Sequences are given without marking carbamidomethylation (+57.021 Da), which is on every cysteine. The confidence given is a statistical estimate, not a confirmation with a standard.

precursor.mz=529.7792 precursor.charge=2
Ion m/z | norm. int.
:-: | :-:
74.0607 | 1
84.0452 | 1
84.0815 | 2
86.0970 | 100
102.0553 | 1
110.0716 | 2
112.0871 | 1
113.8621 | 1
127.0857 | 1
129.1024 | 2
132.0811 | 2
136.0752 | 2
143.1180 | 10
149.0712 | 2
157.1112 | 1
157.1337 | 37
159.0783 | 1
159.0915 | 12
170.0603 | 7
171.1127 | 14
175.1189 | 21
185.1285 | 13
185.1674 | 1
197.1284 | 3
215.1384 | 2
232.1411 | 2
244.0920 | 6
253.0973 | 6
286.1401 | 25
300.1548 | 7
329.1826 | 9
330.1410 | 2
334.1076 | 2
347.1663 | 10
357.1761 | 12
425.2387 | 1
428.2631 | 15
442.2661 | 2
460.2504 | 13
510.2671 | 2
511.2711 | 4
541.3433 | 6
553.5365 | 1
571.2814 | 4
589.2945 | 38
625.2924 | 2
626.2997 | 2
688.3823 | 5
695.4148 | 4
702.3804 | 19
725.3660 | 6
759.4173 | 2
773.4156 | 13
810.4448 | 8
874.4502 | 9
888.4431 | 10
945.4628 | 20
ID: LGDAIEIGDR, 70% or LGDALEIGDR, 30%
The sequence fits with Ile and with Leu.
Precursor neutral mass: 1057.544 Da
Interpreted peaks, assuming the first: 175.1189: y1 | 347.1663: y3 | 460.2504: y4 | 589.2945: y5 | 702.3804: y6 | 773.4156: y7 | 888.4431: y8 | 945.4628: y9 | 171.1127: b2 | 286.1401: b3 | 357.1761: b4 | 330.1410: y3-17 | 571.2814: y5-18 | 143.1180: a2 | 329.1826: a4 | 244.0920: int. GDA | 84.0452: imm E-18 | 86.0970: imm L/I | 102.0553: imm E | 112.0871: imm R-17
Probably mixed in: AIDAM[+15.9949]IPVGR/2 at m/z 529.79, with 185.1285: b2 | 232.1411: y2 | 300.1548: b3 | 428.2631: y4 | 541.3433: y5 | 688.3823: y6 | 759.4173: y7 | 874.4502: y8

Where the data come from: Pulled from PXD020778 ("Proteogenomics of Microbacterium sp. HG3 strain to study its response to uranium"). The sample was sourced from Microbacterium sp. The sample: strain: HG3. Protein cleavage by trypsin. Instrument: Q Exactive HF.